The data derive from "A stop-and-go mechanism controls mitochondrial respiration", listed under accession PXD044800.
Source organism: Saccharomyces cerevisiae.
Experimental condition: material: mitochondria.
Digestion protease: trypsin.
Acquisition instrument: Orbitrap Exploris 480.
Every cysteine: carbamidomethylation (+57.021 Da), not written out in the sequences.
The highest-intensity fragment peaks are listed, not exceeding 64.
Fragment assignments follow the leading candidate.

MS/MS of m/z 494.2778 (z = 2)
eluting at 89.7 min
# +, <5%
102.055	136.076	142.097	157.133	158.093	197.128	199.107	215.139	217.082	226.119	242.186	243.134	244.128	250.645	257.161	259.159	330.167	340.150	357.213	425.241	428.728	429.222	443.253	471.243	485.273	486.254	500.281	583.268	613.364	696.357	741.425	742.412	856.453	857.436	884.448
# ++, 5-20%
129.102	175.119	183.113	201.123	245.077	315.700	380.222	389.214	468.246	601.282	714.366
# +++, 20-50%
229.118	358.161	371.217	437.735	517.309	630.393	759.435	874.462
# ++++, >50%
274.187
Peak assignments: {"y1 +R": 175.119, "y2 +V": 274.187, "y3 +D": 389.214, "y4 +K": 517.309, "y4++": 259.159, "y5 +L": 630.393, "y5++": 315.700, "y6 +E": 759.435, "y6++": 380.222, "y7 +D": 874.462, "y7++": 437.735, "b2 +LD": 229.118, "b3 +E": 358.161, "b4 +L": 471.243, "b6 +KD": 714.366, "y1-NH3": 158.093, "y2-NH3": 257.161, "y4-NH3": 500.281, "y4-NH3++": 250.645, "y5-NH3": 613.364, "y6-H2O": 741.425, "y6-NH3": 742.412, "y6-H2O++": 371.217, "y7-H2O": 856.453, "y7-NH3": 857.436, "y7-H2O++": 428.728, "y7-NH3++": 429.222, "b3-H2O": 340.150, "b6-H2O": 696.357, "a2": 201.123, "a3": 330.167, "a4": 443.253, "prec-H2O++": 485.273, "internal EL-CO": 215.139, "internal DE-CO": 217.082, "internal LK": 242.186, "internal EL": 243.134, "internal KD": 244.128, "internal DE": 245.077, "internal LKD": 357.213, "internal DELK": 486.254, "Imm-E": 102.055}
Best candidate: LDELKDVR
P(correct): 99%
Modified residues: none
Formula: C42H74N12O15
Calculated monoisotopic mass: 986.5397 Da
Error: +1.4 ppm
Matched intensity: 91%
Bond coverage: 7 of 7
Protein match: Cytochrome c oxidase subunit 6, mitochondrial (COX6, P00427)
Organism: Saccharomyces cerevisiae
Order taken from the database: none